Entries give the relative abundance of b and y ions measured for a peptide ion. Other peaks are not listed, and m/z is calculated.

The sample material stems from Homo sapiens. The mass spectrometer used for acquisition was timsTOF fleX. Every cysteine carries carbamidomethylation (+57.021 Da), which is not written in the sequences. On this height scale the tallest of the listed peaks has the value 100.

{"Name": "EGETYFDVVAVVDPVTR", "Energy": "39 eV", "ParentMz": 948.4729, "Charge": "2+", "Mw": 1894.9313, "mz": [417.162, 472.288, 580.225, 587.315, 686.383, 727.293, 785.452, 842.320, 856.489, 941.389, 955.557, 1040.457, 1054.625, 1111.494, 1169.652, 1309.631, 1316.721, 1424.658], "height": [33, 39, 22, 69, 71, 19, 48, 32, 100, 64, 51, 19, 29, 18, 30, 15, 16, 16], "ann": ["b4", "y4", "b5", "y5", "y6", "b6", "y7", "b7", "y8", "b8", "y9", "b9", "y10", "b10", "y11", "b12", "y12", "b13"]}

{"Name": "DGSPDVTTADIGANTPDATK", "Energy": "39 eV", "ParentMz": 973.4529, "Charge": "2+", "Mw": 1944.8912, "mz": [248.160, 531.277, 571.236, 632.325, 672.284, 746.368, 773.331, 817.405, 844.368, 874.427, 959.395, 987.511, 1072.479, 1102.537, 1129.501, 1173.575, 1200.538, 1274.622, 1375.670, 1415.629], "height": [79, 81, 53, 100, 61, 64, 56, 44, 19, 70, 25, 82, 67, 41, 47, 19, 21, 32, 46, 48], "ann": ["y2", "y5", "b6", "y6", "b7", "y7", "b8", "y8", "b9", "y9", "b10", "y10", "b11", "y11", "b12", "y12", "b13", "y13", "y14", "b15"]}

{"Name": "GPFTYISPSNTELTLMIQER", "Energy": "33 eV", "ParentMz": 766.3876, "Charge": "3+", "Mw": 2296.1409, "mz": [302.150, 338.676, 395.218, 403.198, 432.220, 445.742, 502.284, 545.304, 566.261, 566.805, 676.345, 679.345, 766.377, 766.393, 789.429, 809.909, 866.451, 890.476, 947.983, 950.462, 998.506, 1003.560, 1064.505, 1132.603, 1165.552, 1294.595, 1407.679, 1508.727], "height": [58, 100, 39, 36, 35, 40, 84, 54, 48, 49, 58, 57, 59, 58, 57, 38, 34, 64, 25, 16, 18, 34, 31, 27, 30, 42, 15, 17], "ann": ["b3", "y5^2", "y6^2", "b4", "y3", "y7^2", "y8^2", "y4", "b5", "y9^2", "y5", "b6", "b7", "y13^2", "y6", "y14^2", "y15^2", "y7", "y16^2", "b9", "y17^2", "y8", "b10", "y9", "b11", "b12", "b13", "b14"]}

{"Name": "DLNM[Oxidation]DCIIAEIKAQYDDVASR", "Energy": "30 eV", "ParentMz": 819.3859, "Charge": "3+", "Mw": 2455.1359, "mz": [343.161, 490.197, 605.224, 733.368, 926.467, 983.981, 991.422, 1057.498, 1114.520], "height": [81, 51, 57, 72, 63, 67, 100, 53, 55], "ann": ["b3", "b4", "b5", "y13^2", "y16^2", "y17^2", "b8", "y18^2", "y19^2"]}

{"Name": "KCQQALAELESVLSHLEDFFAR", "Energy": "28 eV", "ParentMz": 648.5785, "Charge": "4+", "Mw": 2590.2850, "mz": [400.708, 465.229, 521.771, 540.293, 545.250, 561.272, 616.287, 617.814, 655.320, 667.349, 710.865, 729.371, 775.386, 784.362, 800.408, 831.928, 896.449, 897.446, 929.451, 931.968, 1042.535], "height": [100, 68, 81, 55, 65, 45, 45, 66, 39, 67, 53, 43, 81, 50, 47, 62, 52, 54, 45, 55, 17], "ann": ["b7^2", "b8^2", "b9^2", "y4", "b4", "y9^2", "b5", "y10^2", "y5", "y11^2", "y12^2", "b6", "y13^2", "y6", "b7", "y14^2", "y15^2", "y7", "b8", "y16^2", "b9"]}

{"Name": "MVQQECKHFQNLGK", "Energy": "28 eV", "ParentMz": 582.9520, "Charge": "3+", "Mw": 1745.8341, "mz": [216.134, 231.116, 359.175, 422.227, 431.261, 486.275, 487.233, 559.320, 566.290, 594.768, 616.276, 630.811, 694.841, 706.388, 715.819, 758.870, 772.361, 776.307, 800.872, 808.404, 843.447, 904.402, 1041.460, 1131.573, 1188.529, 1388.674], "height": [18, 39, 7, 29, 8, 25, 18, 23, 36, 24, 24, 60, 99, 45, 19, 87, 32, 35, 54, 100, 21, 17, 20, 13, 8, 18], "ann": ["y4^2", "b2", "b3", "y7^2", "y4", "y8^2", "b4", "y5", "y9^2", "b9^2", "b5", "y10^2", "y11^2", "y6", "b11^2", "y12^2", "b12^2", "b6", "b13^2", "y13^2", "y7", "b7", "b8", "y9", "b9", "y11"]}

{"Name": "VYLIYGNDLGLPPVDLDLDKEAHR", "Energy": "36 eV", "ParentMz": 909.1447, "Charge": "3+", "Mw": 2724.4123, "mz": [263.139, 376.223, 489.307, 606.304, 640.353, 652.370, 709.392, 752.891, 755.379, 809.433, 823.435, 837.944, 868.464, 894.486, 938.462, 952.000, 983.490, 1009.021, 1037.532, 1051.546, 1108.567, 1119.063, 1172.110, 1175.605, 1207.628, 1221.651, 1232.148, 1276.158, 1313.679, 1504.775], "height": [23, 19, 68, 31, 22, 37, 27, 100, 35, 34, 14, 73, 8, 39, 21, 23, 20, 24, 100, 26, 26, 34, 11, 33, 7, 7, 9, 32, 23, 16], "ann": ["b2", "b3", "b4", "y10^2", "y5", "b5", "b6", "y13^2", "y6", "y14^2", "b7", "y15^2", "y7", "y16^2", "b8", "y17^2", "y8", "y18^2", "y19^2", "b9", "b10", "y20^2", "b21^2", "y21^2", "b22^2", "b11", "y22^2", "b23^2", "y23^2", "y13"]}

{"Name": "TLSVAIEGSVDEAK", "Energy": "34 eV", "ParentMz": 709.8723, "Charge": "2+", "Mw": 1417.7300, "mz": [302.171, 462.219, 472.277, 585.361, 648.320, 705.341, 834.384, 947.468, 957.525, 1018.505, 1072.552, 1117.573, 1204.606], "height": [69, 47, 42, 9, 26, 100, 70, 78, 26, 50, 46, 44, 33], "ann": ["b3", "y4", "b5", "b6", "y6", "y7", "y8", "y9", "b10", "y10", "b11", "y11", "y12"]}

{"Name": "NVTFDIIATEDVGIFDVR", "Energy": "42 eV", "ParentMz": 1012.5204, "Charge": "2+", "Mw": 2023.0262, "mz": [315.166, 389.214, 536.283, 577.262, 649.367, 690.346, 706.388, 803.430, 805.457, 874.467, 920.484, 975.515, 1049.526, 1150.574, 1221.611, 1318.652, 1334.695, 1488.758], "height": [81, 60, 31, 69, 78, 86, 52, 100, 41, 79, 49, 64, 53, 38, 56, 41, 29, 44], "ann": ["b3", "y3", "y4", "b5", "y5", "b6", "y6", "b7", "y7", "b8", "y8", "b9", "y9", "y10", "y11", "b12", "y12", "b14"]}

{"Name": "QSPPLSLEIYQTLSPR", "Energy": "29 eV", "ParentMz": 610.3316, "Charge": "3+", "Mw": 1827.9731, "mz": [272.172, 359.204, 472.288, 573.336, 610.320, 610.338, 701.394, 710.396, 807.448, 852.446, 864.457, 1106.584], "height": [76, 70, 76, 86, 63, 75, 97, 60, 91, 74, 12, 100], "ann": ["y2", "y3", "y4", "y5", "b6", "y10^2", "y6", "y12^2", "y14^2", "b8", "y7", "y9"]}

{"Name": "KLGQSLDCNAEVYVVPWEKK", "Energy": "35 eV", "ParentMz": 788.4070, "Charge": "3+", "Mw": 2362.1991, "mz": [242.186, 275.208, 393.729, 404.250, 427.266, 451.724, 508.745, 524.795, 544.264, 574.329, 590.330, 608.785, 627.382, 638.850, 658.319, 674.369, 687.382, 739.851, 742.409, 786.451, 789.385, 811.406, 838.919, 868.919, 885.519, 902.440, 925.461, 968.977, 1016.483, 1048.583, 1061.517, 1087.520, 1118.059, 1147.651, 1216.563, 1276.694, 1315.631, 1347.731, 1478.694], "height": [18, 35, 19, 14, 18, 28, 29, 77, 48, 27, 29, 64, 22, 30, 37, 27, 100, 29, 16, 34, 25, 18, 27, 10, 47, 27, 27, 27, 18, 38, 14, 28, 17, 17, 21, 32, 14, 10, 17], "ann": ["b2", "y2", "y6^2", "y3", "b4", "b8^2", "b9^2", "y8^2", "b10^2", "y9^2", "y4", "b11^2", "b6", "y10^2", "b12^2", "y11^2", "y5", "b13^2", "b7", "y6", "b14^2", "y13^2", "b15^2", "y14^2", "y7", "b8", "y15^2", "y16^2", "b9", "y8", "y18^2", "b10", "y19^2", "y9", "b11", "y10", "b12", "y11", "b13"]}